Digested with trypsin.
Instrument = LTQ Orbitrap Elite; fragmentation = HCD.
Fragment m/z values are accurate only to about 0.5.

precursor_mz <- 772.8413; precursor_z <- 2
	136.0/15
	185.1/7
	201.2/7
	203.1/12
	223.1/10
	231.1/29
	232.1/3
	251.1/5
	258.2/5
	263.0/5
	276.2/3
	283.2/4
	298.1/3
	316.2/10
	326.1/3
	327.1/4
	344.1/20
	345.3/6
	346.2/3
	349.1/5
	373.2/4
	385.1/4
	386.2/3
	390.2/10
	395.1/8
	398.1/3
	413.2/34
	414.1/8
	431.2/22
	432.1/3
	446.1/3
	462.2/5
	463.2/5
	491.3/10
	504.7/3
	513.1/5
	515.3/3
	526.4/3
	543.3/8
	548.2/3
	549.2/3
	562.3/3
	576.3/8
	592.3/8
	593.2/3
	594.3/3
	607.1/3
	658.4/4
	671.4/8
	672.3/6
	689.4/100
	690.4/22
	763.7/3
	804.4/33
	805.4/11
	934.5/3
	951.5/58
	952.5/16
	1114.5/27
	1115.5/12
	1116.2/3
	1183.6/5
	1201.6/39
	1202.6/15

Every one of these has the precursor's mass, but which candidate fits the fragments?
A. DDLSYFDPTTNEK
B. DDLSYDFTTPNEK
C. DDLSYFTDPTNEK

Choice A, DDLSYFDPTTNEK.

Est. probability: 99%
Ions assigned: 136.0 (immonium Y); 203.1 (a2); 231.1 (b2); 258.2 (y2-H2O); 276.2 (y2); 316.2 (a3); 326.1 (b3-H2O); 344.1 (b3); 373.2 (y3-NH3); 390.2 (y3); 413.2 (b4-H2O); 414.1 (b4-H2O M+1); 431.2 (b4); 432.1 (b4 M+1); 491.3 (y4); 576.3 (b5-H2O); 592.3 (y5); 593.2 (y5 M+1); 594.3 (b5); 671.4 (y6-H2O); 689.4 (y6); 690.4 (y6 M+1); 804.4 (y7); 805.4 (y7 M+1); 934.5 (y8-NH3); 951.5 (y8); 952.5 (y8 M+1); 1114.5 (y9); 1115.5 (y9 M+1); 1183.6 (y10-H2O); 1201.6 (y10); 1202.6 (y10 M+1)